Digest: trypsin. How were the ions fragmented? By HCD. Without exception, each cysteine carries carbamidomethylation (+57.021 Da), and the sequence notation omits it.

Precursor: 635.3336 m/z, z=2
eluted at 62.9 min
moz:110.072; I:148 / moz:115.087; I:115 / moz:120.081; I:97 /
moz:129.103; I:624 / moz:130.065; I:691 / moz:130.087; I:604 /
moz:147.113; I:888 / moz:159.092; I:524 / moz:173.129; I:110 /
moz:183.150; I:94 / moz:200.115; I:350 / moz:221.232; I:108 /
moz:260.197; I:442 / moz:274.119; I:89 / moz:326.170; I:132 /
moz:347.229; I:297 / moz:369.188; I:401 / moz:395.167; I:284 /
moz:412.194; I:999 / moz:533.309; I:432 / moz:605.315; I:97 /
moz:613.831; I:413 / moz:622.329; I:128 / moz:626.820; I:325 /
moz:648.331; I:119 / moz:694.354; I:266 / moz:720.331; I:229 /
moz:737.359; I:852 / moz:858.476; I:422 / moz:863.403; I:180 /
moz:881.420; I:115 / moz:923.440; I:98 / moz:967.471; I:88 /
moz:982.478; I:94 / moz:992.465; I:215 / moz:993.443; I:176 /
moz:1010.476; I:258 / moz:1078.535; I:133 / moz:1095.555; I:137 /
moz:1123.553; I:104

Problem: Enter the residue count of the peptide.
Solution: Peptide length = 10 residues.

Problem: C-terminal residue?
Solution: Lysine, written K.

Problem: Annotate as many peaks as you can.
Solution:
m/z 147.113: y1 +K
m/z 260.197: y2 +L
m/z 347.229: y3 +S
m/z 533.309: y4 +W
m/z 648.331: y5 +D
m/z 858.476: y7 +PI
m/z 200.115: b1 +(carb)-R
m/z 412.194: b3 +PD
m/z 622.329: b5 +PI
m/z 737.359: b6 +D
m/z 923.440: b7 +W
m/z 1010.476: b8 +S
m/z 1123.553: b9 +L
m/z 129.103: y1-18
m/z 130.087: y1-17
m/z 395.167: b3-17
m/z 720.331: b6-17
m/z 992.465: b8-18
m/z 993.443: b8-17
m/z 982.478: a8
m/z 1095.555: a9
m/z 626.820: parent-17^2
m/z 274.119: internal WS
m/z 326.170: internal DPI
m/z 159.092: Imm-W

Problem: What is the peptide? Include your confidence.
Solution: (carb)-RPDPIDWSLK
P(correct): 99%

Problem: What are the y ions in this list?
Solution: y1, y2, y3, y4, y5 and y7.

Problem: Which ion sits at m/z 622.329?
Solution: m/z 622.329 is due to b5, that is, the first 5 residues (RPDPI), charge 1+.